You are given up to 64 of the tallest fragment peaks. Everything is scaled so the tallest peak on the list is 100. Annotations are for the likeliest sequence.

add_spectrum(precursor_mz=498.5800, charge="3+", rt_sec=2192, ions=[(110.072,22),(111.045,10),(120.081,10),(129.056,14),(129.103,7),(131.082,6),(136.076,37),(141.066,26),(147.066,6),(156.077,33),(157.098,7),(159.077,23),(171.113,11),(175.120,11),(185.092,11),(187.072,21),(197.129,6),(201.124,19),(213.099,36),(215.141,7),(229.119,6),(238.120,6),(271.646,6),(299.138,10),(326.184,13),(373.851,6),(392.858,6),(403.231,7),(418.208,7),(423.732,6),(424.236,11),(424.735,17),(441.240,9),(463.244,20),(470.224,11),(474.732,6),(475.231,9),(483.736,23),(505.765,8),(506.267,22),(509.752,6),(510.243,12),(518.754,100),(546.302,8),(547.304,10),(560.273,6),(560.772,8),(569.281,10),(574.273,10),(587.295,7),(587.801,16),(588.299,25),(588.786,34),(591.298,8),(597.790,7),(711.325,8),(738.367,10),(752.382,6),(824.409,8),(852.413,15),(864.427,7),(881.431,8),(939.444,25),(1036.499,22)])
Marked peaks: 110.072 immonium H, 120.081 immonium F, 156.077 y1, 157.098 int(PS-28), 159.077 a2, 171.113 int(IG), 185.092 int(PS), 187.072 b2, 201.124 int(DI-28), 213.099 y2, 229.119 int(DI), 299.138 int(PSN), 326.184 y3, 463.244 y4, 470.224 y8^2+, 509.752 y9-18^2+, 510.243 y9-17^2+, 518.754 y9^2+, 560.273 y10-18^2+, 560.772 y10-18^2+ iso1, 569.281 y10^2+, 574.273 y5-17, 588.786 y11-18^2+, 591.298 y5, 597.790 y11^2+, 711.325 int(PSNFQH), 738.367 y6, 852.413 y7, 939.444 y8, 1036.499 y9
Assignment: ADIGTPSNFQHIGH
ID confidence: 0.99
Chemical formula: C65H96N20O21; Precursor mass error: +8.2 ppm; Explained intensity: 59%; Stretches of unproven order: A1-D2

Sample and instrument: The sample analysed here came from Homo sapiens. The data were collected using HCD fragmentation.